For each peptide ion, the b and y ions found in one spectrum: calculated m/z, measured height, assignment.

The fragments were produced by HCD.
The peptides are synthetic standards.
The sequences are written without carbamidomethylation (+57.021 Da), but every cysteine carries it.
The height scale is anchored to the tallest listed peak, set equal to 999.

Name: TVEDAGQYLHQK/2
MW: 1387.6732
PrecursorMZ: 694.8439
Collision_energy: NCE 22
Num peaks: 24
147.113 60 y1
201.123 380 b2
275.171 180 y2
330.166 100 b3
412.230 230 y3
445.193 130 b4
472.751 40 y8++
516.230 70 b5
525.314 120 y4
530.265 90 y9++
573.251 20 b6
594.786 999 y10++
644.320 70 y11++
688.378 160 y5
701.310 50 b7
816.436 80 y6
864.373 60 b8
873.458 330 y7
944.495 210 y8
977.457 70 b9
1059.522 270 y9
1114.516 170 b10
1188.564 529 y10
1242.575 70 b11

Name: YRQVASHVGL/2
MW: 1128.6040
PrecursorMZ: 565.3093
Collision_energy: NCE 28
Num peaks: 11
189.123 23 y2
288.192 70 y3
421.717 999 b7++
425.251 46 y4
471.251 511 b8++
499.762 302 b9++
512.283 23 y5
547.299 23 b4
618.336 70 b5
705.368 209 b6
842.427 302 b7

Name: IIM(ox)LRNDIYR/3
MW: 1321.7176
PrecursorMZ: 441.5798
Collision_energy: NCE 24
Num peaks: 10
175.119 10 y1
227.175 60 b2
338.182 20 y2
374.211 20 b3
418.722 30 y6++
451.266 40 y3
475.264 110 y7++
548.782 999 y8++
605.324 719 y9++
680.336 10 y5

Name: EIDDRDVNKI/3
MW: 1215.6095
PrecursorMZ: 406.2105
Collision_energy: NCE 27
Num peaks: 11
132.102 70 y1
260.197 50 y2
372.722 70 y6++
374.240 60 y3
430.235 270 y7++
473.308 30 y4
487.749 999 y8++
543.265 20 b9++
544.291 80 y9++
588.335 20 y5
843.384 60 b7

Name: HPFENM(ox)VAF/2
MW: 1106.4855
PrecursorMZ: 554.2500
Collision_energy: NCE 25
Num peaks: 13
166.086 420 y1
235.119 30 b2
237.123 300 y2
313.140 20 b5++
336.192 10 y3
386.658 999 b6++
436.192 250 b7++
471.711 100 b8++
511.230 20 b4
625.273 140 b5
772.308 669 b6
871.377 470 b7
942.414 270 b8

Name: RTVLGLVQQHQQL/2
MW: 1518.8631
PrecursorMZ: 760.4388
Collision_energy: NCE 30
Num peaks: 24
132.102 20 y1
260.160 60 y2
357.224 70 b3
388.219 110 y3
434.274 10 b8++
470.309 110 b4
498.303 30 b9++
525.278 270 y4
527.330 30 b5
566.833 310 b10++
630.862 999 b11++
631.864 230 y11++
640.414 180 b6
653.337 40 y5
694.891 639 b12++
739.482 260 b7
781.395 70 y6
867.541 230 b8
880.464 50 y7
995.600 450 b9
1050.569 40 y9
1132.659 350 b10
1163.653 20 y10
1260.717 50 b11

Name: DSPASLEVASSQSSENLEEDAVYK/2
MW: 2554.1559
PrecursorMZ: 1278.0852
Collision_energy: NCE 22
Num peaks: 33
310.176 714 y2
371.156 71 b4
409.245 285 y3
458.188 143 b5
480.282 214 y4
571.272 214 b6
595.309 214 y5
700.315 571 b7
724.351 285 y6
799.383 999 b8
853.394 500 y7
870.420 999 b9
957.452 500 b10
966.478 143 y8
1044.484 71 b11
1080.521 357 y9
1093.011 143 y20++
1172.543 285 b12
1177.056 928 y22++
1209.563 214 y10
1220.572 71 y23++
1259.575 285 b13
1296.595 357 y11
1383.627 642 y12
1475.650 143 b15
1511.686 428 y13
1598.718 500 y14
1685.750 856 y15
1702.777 143 b17
1756.787 785 y16
1855.856 285 y17
1960.862 71 b19
1984.898 143 y18

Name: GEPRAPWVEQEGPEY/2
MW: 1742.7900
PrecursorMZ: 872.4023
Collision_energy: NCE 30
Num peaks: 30
182.081 70 y1
187.071 90 b2
284.124 639 b3
311.124 70 y2
408.177 999 y3
440.225 220 b4
447.235 20 b8++
465.198 569 y4
511.262 310 b5
511.756 30 b9++
575.786 70 b10++
594.241 130 y5
608.315 110 b6
640.307 50 b11++
668.818 40 b12++
717.344 30 b13++
722.299 90 y6
779.370 90 y13++
781.865 40 b14++
794.394 250 b7
851.342 40 y7
893.463 480 b8
950.410 20 y8
1022.505 370 b9
1150.564 390 b10
1233.542 30 y10
1279.607 480 b11
1304.579 10 y11
1336.628 440 b12
1557.733 20 y13